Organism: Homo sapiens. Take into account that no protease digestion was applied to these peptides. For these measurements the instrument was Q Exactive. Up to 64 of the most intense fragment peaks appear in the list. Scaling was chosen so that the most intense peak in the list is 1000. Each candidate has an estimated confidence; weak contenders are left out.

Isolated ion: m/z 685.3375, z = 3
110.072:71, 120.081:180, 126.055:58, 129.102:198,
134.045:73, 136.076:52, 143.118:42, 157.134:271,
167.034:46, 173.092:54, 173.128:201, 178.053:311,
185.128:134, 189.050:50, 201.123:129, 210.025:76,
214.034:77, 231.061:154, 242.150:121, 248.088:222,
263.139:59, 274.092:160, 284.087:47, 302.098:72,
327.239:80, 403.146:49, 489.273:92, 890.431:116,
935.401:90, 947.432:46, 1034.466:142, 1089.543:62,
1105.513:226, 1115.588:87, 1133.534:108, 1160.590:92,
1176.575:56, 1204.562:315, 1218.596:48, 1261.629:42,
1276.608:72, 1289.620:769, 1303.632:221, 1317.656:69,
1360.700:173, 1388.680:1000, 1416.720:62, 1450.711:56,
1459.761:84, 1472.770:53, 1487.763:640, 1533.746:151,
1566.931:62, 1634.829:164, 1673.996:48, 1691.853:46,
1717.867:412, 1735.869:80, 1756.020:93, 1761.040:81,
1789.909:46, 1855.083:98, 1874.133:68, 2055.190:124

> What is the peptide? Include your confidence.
{"ALGISPFHEHAEVVFTAND": "almost certain"}

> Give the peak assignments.
* 110.072 = Imm-H
* 120.081 = Imm-F
* 134.045 = y_1
* 157.134 = a_2
* 173.092 = int TA
* 173.128 = int IS-CO
* 185.128 = b_2
* 201.123 = int IS
* 231.061 = y_2-NH3
* 242.150 = b_3
* 248.088 = y_2
* 302.098 = y_3-NH3
* 403.146 = y_4-NH3
* 947.432 = y_9-H2O
* 1089.543 = b_10
* 1160.590 = b_11
* 1261.629 = a_12
* 1289.620 = b_12
* 1360.700 = a_13
* 1388.680 = b_13
* 1459.761 = a_14
* 1487.763 = b_14
* 1634.829 = b_15
* 1717.867 = b_16-H2O
* 1735.869 = b_16

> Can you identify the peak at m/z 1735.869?
It is b_16 at m/z 1735.869: the first 16 residues (ALGISPFHEHAEVVFT), charge 1+.